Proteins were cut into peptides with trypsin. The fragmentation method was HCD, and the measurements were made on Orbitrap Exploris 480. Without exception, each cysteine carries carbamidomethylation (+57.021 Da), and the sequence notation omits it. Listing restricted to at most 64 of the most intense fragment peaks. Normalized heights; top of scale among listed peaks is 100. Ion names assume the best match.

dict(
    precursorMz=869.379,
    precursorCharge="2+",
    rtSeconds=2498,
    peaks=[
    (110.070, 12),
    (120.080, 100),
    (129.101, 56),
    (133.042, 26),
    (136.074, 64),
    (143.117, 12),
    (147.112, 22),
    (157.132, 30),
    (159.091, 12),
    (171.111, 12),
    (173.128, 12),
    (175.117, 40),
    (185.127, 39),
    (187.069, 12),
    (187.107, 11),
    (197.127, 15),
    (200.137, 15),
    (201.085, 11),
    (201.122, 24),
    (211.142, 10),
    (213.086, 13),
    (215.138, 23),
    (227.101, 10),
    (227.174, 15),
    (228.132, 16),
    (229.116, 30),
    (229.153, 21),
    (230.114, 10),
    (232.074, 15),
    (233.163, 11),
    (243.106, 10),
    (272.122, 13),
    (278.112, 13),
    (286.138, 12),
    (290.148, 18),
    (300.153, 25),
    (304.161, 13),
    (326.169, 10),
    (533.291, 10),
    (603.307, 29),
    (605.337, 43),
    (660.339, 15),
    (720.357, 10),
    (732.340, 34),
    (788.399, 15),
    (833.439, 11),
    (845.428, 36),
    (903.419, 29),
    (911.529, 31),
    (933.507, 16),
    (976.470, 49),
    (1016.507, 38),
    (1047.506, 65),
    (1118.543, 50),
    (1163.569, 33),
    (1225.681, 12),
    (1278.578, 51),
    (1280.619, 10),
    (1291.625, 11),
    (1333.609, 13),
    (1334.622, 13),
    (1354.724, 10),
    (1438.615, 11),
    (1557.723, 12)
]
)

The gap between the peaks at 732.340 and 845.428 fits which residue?
The match is leucine or isoleucine (L/I): gap 113.088, residue mass 113.084.

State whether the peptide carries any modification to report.
Nope.

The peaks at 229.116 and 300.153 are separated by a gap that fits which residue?
The two peaks differ by 71.037; this matches alanine (A), residue mass 71.037.

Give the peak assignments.
175.12: y1 +R; 304.16: y2 +E; 603.31: y5 +GLE; 732.34: y6 +E; 845.43: y7 +I; 976.47: y8 +M; 1047.51: y9 +A; 1118.54: y10 +A; 1278.58: y11 +C; 1438.62: y12 +C; 229.12: b2 +LD; 300.15: b3 +A; 201.12: a2; 133.04: imm. C(cam)

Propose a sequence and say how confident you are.
* LDACCAAMIEGLEER	99%